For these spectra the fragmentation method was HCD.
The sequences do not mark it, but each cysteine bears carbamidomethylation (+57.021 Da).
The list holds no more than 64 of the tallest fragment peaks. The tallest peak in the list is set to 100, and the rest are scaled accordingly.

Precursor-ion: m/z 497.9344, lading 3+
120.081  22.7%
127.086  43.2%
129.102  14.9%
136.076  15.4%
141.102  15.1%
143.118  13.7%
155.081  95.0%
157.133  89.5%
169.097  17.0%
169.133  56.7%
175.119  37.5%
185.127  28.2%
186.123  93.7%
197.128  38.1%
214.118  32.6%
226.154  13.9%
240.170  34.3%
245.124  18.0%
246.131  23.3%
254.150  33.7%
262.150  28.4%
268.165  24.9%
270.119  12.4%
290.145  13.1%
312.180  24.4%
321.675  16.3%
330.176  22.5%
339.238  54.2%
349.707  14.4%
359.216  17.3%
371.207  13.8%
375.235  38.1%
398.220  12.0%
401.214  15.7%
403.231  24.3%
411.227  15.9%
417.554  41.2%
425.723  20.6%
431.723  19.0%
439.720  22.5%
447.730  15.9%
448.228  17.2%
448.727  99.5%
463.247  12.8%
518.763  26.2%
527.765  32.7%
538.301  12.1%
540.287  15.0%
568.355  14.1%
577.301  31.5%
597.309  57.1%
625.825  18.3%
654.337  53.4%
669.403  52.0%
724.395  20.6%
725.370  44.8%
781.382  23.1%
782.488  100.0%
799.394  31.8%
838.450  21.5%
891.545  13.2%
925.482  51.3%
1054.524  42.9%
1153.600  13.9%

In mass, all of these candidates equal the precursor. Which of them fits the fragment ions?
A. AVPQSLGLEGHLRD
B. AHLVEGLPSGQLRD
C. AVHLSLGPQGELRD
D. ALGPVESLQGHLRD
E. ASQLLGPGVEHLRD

ALGPVESLQGHLRD, choice D. The number of matched b and y ions is 6 for A, 2 for B, 2 for C, 15 for D and 4 for E.

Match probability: 99%
Peak identities: 157.133 [a2]; 597.309 [y5]; 654.337 [b7]; 925.482 [y8]; 725.370 [y6]; 1054.524 [y9]; 417.554 [y11³⁺]; 254.150 [internal-GPV]; 527.765 [y9²⁺]; 577.301 [y10²⁺]; 185.127 [b2]; 518.763 [y9-H2O²⁺]; 268.165 [internal-LGP]; 403.231 [y3]; 838.450 [y7]; 625.825 [y11²⁺]; 540.287 [y4]; 1153.600 [y10]; 290.145 [y2]; 463.247 [y8²⁺]